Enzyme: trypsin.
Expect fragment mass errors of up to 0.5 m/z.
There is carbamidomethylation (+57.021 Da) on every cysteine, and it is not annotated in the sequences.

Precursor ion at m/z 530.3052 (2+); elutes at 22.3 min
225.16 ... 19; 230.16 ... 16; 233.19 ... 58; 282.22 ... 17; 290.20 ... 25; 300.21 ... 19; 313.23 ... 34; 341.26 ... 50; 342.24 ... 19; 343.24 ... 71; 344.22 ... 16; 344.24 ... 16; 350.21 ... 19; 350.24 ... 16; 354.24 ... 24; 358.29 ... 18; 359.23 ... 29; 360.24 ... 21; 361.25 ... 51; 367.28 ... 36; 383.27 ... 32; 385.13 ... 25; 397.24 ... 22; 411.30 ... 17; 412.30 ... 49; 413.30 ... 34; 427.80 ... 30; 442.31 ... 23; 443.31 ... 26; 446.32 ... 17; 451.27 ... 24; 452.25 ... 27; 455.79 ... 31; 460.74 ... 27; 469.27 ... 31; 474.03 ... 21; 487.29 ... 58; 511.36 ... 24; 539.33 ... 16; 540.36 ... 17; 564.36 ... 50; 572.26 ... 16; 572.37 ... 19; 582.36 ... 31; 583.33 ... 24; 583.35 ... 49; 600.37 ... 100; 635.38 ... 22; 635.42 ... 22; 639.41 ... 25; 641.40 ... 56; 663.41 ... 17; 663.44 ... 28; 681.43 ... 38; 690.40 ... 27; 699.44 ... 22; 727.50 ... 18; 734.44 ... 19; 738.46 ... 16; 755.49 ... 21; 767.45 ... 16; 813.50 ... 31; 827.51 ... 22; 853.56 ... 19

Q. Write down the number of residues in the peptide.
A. 10 amino acid residues.

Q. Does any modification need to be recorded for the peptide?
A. No modification to report.

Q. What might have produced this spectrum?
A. STVAQLVQTL (99%)

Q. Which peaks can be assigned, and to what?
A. 233.19 is y2 +TL; 361.25 is y3 +Q; 359.23 is b4; 487.29 is b5 +Q; 600.37 is b6 +L; 699.44 is b7 +V; 827.51 is b8 +Q; 442.31 is y4-H2O; 443.31 is y4-NH3; 755.49 is y7-NH3; 853.56 is y8-H2O; 341.26 is b4-H2O; 469.27 is b5-H2O; 582.36 is b6-H2O; 681.43 is b7-H2O

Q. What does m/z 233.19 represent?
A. The ion y2 gives the peak at m/z 233.19; it corresponds to the last 2 residues (TL), charge 1+.

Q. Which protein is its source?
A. ATP synthase subunit alpha, mitochondrial (ATP1, P07251), residues 248 to 257.

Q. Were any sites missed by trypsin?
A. The peptide contains none.